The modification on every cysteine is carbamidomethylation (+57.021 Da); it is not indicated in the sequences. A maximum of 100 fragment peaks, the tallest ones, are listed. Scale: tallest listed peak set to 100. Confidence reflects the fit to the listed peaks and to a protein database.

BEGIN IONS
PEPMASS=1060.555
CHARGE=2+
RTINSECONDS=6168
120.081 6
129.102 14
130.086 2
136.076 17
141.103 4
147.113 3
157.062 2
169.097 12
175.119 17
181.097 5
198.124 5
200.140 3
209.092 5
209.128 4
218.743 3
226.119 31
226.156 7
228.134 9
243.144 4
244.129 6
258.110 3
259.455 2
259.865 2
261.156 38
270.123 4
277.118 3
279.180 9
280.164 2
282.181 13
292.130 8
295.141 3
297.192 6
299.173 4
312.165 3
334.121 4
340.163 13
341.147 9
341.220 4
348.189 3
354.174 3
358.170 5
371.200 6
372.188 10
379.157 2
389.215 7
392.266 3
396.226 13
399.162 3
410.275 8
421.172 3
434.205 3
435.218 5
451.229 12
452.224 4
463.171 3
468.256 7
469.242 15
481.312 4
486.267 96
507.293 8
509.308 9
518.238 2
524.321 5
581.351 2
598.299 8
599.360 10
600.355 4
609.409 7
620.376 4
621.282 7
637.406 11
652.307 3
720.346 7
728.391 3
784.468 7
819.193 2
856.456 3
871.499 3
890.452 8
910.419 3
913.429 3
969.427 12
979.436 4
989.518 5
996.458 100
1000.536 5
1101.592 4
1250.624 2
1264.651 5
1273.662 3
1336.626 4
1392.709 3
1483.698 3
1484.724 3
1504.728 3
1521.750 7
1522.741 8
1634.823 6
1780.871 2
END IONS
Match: KPALNIFSETYQELPQNK
Assignment confidence: almost certain
Modified residues: none; Molecular formula: C96H150N24O30; Calculated monoisotopic mass: 2119.0950 Da; Matched intensity: 64%; Bond coverage: 16 of 17; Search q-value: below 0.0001; Organism: Proteus mirabilis; Neutral mass: 2119.095 Da; Residues whose order the peaks leave open: K1-P2
Ions assigned: 147.113 = y1, 261.156 = y2, 389.215 = y3, 486.267 = y4, 599.360 = y5, 728.391 = y6, 856.456 = y7, 1336.626 = y11, 1483.698 = y12, 226.156 = b2, 297.192 = b3, 410.275 = b4, 524.321 = b5, 637.406 = b6, 784.468 = b7, 871.499 = b8, 1000.536 = b9, 1101.592 = b10, 1264.651 = b11, 1392.709 = b12, 1521.750 = b13, 1634.823 = b14, 129.102 = y1-H2O, 130.086 = y1-NH3, 243.144 = y2-H2O, 244.129 = y2-NH3, 371.200 = y3-H2O, 372.188 = y3-NH3, 468.256 = y4-H2O, 469.242 = y4-NH3, 209.128 = b2-NH3, 279.180 = b3-H2O, 280.164 = b3-NH3, 392.266 = b4-H2O, 507.293 = b5-NH3, 620.376 = b6-NH3, 1504.728 = b13-NH3, 609.409 = a6, 141.103 = PA-CO internal, 169.097 = PA internal, 198.124 = PQ-CO internal, 200.140 = LN-CO internal, 226.119 = PQ internal, 228.134 = LN internal, 258.110 = QE internal, 282.181 = PAL internal, 292.130 = YQ internal, 299.173 = ALN internal, 340.163 = PQN internal, 341.220 = LNI internal, 348.189 = IFS internal, 396.226 = PALN internal, 421.172 = YQE internal, 509.308 = PALNI internal, 120.081 = immonium F, 136.076 = immonium Y, 1522.741 = b13 iso1

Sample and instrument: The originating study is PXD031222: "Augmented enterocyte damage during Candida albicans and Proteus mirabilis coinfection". Species in the dataset: Candida albicans and Proteus mirabilis HI4320. Sample conditions: strain: HI4320; medium: KBM cell culture medium; treatment: none (unconditioned medium); time: 5 h. Protein digestion was performed with trypsin. Spectrometer: Q Exactive HF.